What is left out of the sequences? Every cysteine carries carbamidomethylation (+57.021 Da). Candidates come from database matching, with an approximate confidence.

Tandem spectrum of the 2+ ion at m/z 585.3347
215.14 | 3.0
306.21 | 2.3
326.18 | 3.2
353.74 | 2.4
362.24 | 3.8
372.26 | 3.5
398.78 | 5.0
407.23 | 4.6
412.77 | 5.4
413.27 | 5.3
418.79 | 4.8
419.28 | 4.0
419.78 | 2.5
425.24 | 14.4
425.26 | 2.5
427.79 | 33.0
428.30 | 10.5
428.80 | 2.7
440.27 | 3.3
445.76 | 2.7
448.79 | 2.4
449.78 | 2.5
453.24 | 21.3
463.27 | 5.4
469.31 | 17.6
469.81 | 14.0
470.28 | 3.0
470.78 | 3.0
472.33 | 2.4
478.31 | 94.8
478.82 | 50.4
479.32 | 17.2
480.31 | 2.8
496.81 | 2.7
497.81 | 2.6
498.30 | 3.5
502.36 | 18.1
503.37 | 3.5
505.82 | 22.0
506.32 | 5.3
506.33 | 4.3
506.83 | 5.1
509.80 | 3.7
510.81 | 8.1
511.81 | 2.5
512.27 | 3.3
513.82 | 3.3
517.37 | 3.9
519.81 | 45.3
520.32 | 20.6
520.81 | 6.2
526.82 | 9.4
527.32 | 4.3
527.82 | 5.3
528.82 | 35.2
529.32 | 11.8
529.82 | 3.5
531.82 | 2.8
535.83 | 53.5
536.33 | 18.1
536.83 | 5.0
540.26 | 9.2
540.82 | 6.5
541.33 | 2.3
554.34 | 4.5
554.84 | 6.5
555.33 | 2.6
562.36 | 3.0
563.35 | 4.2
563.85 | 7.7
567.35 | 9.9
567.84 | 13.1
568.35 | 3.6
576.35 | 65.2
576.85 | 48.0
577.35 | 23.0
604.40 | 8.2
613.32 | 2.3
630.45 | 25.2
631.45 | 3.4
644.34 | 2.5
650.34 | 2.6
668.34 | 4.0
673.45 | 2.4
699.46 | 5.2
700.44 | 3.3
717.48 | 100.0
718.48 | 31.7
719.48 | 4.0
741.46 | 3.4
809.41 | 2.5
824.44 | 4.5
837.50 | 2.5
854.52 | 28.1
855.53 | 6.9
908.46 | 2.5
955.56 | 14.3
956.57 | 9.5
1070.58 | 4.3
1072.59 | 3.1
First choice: VDTHSKRTLL
P(correct): 99%
Molecular formula: C50H88N16O16 | Monoisotopic mass: 1168.6564 Da | Share of listed intensity explained: 55% | Cleavages seen: 8 of 9 | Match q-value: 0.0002 | Protein match: Vimentin (VIM, P08670) | Protein positions: 434-443 | Observed mass: 1168.655 Da | Order taken from the database: T8-L9
Ions assigned: 215.14 b2, 425.24 a4, 427.79 y7^2, 453.24 b4, 469.31 y8-H2O^2, 478.31 y8^2, 502.36 y4, 503.37 y4 M+1, 512.27 a5, 519.81 b9^2, 526.82 y9-H2O^2, 535.83 y9^2, 540.26 b5, 576.35 precursor-H2O^2, 630.45 y5, 631.45 y5 M+1, 650.34 b6-H2O, 668.34 b6, 699.46 y6-H2O, 717.48 y6, 718.48 y6 M+1, 824.44 b7, 837.50 y7-NH3, 854.52 y7, 855.53 y7 M+1, 908.46 b8-NH3, 955.56 y8, 956.57 y8 M+1, 1070.58 y9

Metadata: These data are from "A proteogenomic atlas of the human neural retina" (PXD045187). The material is from Homo sapiens. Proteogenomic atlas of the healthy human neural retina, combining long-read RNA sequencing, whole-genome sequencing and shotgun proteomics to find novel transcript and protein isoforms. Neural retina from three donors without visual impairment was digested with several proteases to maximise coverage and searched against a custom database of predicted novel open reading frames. Experimental condition: material: neural retina; clinical group: healthy (no visual impairment). The peptides come from proteins digested with chymotrypsin. Instrument used: timsTOF Pro 2. Fragment masses are of low resolution, good to about 0.5 m/z.